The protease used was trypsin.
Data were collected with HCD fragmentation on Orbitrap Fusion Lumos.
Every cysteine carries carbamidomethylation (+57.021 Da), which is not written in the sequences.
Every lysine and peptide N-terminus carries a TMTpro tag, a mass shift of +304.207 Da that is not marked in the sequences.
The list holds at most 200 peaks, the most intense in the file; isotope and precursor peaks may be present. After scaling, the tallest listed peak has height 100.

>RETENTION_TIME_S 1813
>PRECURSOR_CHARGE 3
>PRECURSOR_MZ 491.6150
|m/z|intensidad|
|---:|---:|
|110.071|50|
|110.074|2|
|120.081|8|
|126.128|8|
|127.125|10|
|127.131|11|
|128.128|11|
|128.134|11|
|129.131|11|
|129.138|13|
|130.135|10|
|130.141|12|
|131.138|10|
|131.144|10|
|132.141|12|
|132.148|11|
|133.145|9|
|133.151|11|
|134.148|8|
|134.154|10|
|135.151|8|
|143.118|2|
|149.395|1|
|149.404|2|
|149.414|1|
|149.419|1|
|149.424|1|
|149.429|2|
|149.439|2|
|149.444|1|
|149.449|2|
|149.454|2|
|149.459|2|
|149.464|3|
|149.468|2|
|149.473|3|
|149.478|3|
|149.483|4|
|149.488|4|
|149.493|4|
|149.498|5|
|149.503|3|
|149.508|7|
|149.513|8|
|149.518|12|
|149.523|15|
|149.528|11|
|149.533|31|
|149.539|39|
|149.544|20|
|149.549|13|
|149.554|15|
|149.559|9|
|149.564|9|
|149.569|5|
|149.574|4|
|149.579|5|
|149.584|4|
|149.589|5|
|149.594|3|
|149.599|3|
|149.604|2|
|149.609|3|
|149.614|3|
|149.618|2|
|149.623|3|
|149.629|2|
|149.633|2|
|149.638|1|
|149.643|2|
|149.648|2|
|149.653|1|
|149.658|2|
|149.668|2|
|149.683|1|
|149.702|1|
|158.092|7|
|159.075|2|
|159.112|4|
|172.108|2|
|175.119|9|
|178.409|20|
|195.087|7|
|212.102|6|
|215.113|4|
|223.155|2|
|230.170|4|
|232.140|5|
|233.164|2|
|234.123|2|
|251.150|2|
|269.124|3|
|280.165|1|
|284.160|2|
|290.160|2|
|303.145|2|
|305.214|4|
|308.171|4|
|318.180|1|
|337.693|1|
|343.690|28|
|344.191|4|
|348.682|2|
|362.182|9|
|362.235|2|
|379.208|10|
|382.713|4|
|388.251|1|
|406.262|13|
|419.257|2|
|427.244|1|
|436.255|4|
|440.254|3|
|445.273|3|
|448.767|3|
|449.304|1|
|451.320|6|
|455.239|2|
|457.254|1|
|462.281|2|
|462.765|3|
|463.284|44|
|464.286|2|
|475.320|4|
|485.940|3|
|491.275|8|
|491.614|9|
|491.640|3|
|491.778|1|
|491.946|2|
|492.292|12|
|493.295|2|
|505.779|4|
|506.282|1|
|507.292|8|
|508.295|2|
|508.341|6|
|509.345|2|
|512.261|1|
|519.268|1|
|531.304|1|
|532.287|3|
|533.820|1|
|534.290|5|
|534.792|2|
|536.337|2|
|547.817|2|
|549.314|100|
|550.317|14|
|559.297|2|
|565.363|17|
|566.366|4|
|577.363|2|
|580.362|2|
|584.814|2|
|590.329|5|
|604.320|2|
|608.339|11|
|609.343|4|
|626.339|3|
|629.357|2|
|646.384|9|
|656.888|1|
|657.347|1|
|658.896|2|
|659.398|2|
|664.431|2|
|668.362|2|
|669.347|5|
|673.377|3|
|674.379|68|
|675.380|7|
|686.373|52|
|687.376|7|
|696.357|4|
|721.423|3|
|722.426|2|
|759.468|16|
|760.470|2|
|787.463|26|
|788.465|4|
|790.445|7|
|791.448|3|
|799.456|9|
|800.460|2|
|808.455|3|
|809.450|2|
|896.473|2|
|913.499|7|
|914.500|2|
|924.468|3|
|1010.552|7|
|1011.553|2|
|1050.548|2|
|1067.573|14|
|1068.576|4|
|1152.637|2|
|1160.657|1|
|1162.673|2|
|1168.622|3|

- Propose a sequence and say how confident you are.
  TGPNLHGLFGR
Probability: 0.99

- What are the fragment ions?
  immonium H 110.071 | immonium F 120.081 | tag reporter 126.128 | tag reporter 127.125 | tag reporter 127.131 | tag reporter 128.128 | tag reporter 128.134 | tag reporter 129.131 | tag reporter 129.138 | tag reporter 130.135 | tag reporter 130.141 | tag reporter 131.138 | tag reporter 131.144 | tag reporter 132.141 | tag reporter 132.148 | tag reporter 133.145 | tag reporter 133.151 | tag reporter 134.148 | tag reporter 134.154 | tag reporter 135.151 | y1-NH3 158.092 | y1 175.119 | int HG 195.087 | int PN 212.102 | y2-NH3 215.113 | int LH-CO 223.155 | y2 232.140 | int LH 251.150 | int GPN 269.124 | intact tag 305.214 | int LHG 308.171 | int GLF 318.180 | y6^2 343.690 | y6^2 13C 344.191 | y3-NH3 362.182 | y3 379.208 | b1 406.262 | b2-H2O 445.273 | int HGLF 455.239 | y8^2 457.254 | b6^2 462.765 | b2 463.284 | b2 13C 464.286 | precursor-NH3^3 485.940 | precursor^3 491.614 | precursor^3 13C 491.946 | y9^2 505.779 | y9^2 13C 506.282 | int PNLHG 519.268 | y5-NH3 532.287 | y10^2 534.290 | y10^2 13C 534.792 | b8^2 547.817 | y5 549.314 | y5 13C 550.317 | a4 646.384 | b4-NH3 657.347 | y6-NH3 669.347 | b4 674.379 | b4 13C 675.380 | y6 686.373 | y6 13C 687.376 | a5 759.468 | a5 13C 760.470 | b5 787.463 | b5 13C 788.465 | y7 799.456 | y7 13C 800.460 | y8-NH3 896.473 | y8 913.499 | y8 13C 914.500 | y9 1010.552 | y9 13C 1011.553 | y10-NH3 1050.548 | y10 1067.573 | y10 13C 1068.576

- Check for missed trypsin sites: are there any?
  None present.

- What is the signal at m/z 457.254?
  That peak, m/z 457.254, is y8^2: the last 8 residues (NLHGLFGR), charge 2+.

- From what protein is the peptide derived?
  Cytochrome c (CYCS, P99999), residues 29 to 39 (shared; other genes: 2).